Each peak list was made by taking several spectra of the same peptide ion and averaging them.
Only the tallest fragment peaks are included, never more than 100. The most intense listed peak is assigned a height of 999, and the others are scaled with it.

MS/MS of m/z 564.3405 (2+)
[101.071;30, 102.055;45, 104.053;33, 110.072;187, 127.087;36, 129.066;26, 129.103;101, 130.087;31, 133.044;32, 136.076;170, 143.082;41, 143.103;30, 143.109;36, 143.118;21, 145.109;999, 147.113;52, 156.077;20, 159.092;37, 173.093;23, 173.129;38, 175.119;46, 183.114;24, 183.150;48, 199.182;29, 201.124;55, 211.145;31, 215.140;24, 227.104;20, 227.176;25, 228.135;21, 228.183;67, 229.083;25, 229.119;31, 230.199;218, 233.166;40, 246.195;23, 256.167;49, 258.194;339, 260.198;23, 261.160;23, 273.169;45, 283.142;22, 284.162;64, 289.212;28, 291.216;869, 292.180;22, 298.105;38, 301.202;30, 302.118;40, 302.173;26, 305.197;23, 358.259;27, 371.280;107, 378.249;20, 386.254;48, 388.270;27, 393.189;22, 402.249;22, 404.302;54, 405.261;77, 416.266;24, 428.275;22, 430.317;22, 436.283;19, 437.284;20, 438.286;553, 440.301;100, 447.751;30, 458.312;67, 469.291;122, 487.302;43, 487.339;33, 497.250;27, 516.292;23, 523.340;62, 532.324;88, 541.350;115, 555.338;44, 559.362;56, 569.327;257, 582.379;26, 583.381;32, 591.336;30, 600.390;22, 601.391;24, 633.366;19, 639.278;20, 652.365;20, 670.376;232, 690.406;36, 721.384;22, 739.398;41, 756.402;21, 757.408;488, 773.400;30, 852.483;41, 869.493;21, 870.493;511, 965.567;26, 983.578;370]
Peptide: [+144.1021]-ILSTMFK[+144.1021] [99%]
Modified residues: an iTRAQ 4-plex tag on the N-terminus and an iTRAQ 4-plex tag on K7; Theoretical neutral mass: 1126.6664 Da; Explained intensity: 63%
Ion assignments:
ion	m/z
cleaved tag	145.109
y1	291.216
y2	438.286
y6	870.493
y5	757.408
b1	258.194
y3	569.327
y4	670.376
a1	230.199
b4-H2O	541.350
b2	371.280
b3-H2O	440.301
b3	458.312
internal-LST-H2O	284.162
b4	559.362
internal-LS	201.124
precursor-H2O++	555.338
y6-H2O	852.483
y5-H2O	739.398
internal-LS-CO	173.129
b5	690.406
Imm-M	104.053
internal-LST	302.173
internal-LS-H2O	183.114
a3	430.317
y4-H2O	652.365

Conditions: Taxon: Plasmodium falciparum. How were the ions fragmented? By HCD.